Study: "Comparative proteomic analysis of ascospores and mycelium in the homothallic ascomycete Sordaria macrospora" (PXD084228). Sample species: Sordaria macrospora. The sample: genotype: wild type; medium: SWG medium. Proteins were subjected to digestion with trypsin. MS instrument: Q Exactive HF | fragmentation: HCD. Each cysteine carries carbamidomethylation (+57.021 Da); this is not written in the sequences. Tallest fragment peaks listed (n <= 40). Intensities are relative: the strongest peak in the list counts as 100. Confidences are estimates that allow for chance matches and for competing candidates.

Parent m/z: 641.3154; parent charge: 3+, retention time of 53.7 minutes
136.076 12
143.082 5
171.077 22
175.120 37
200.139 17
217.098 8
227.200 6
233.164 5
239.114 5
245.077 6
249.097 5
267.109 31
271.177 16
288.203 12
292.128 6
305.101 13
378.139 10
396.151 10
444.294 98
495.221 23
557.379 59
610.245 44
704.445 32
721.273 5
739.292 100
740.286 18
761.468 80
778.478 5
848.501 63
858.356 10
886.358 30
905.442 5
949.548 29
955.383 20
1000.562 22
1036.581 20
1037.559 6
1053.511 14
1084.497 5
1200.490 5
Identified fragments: y1 +R at 175.120 | y2 +I at 288.203 | y4 +GV at 444.294 | y5 +I at 557.379 | y6 +F at 704.445 | y7 +G at 761.468 | y8 +S at 848.501 | y9 +T at 949.548 | y10 +S at 1036.581 | b2 +HE at 267.109 | b3 +E at 396.151 | b4 +V at 495.221 | b5 +D at 610.245 | b6 +E at 739.292 | b7 +F at 886.358 | y2-NH3 at 271.177 | b2-H2O at 249.097 | b3-H2O at 378.139 | b6-H2O at 721.273 | b8-H2O at 955.383 | b11-H2O at 1200.490 | a2 at 239.114 | int. DE at 245.077 | int. SGF at 292.128
Leading candidate: HEEVDEFSTSGFIGVIR
Probability correct: 0.99
PTMs: none | Elemental formula: C85H128N22O29 | Calculated mass: 1920.9218 Da | Error: +1.4 ppm | Share of listed intensity explained: 81% | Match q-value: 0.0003 | From protein: Branched-chain amino acid aminotransferase (SMACR_01473, A0A8S8ZVB6) | Neutral mass: 1920.924 Da | Order not shown by the fragments: H1-E2, G14-V15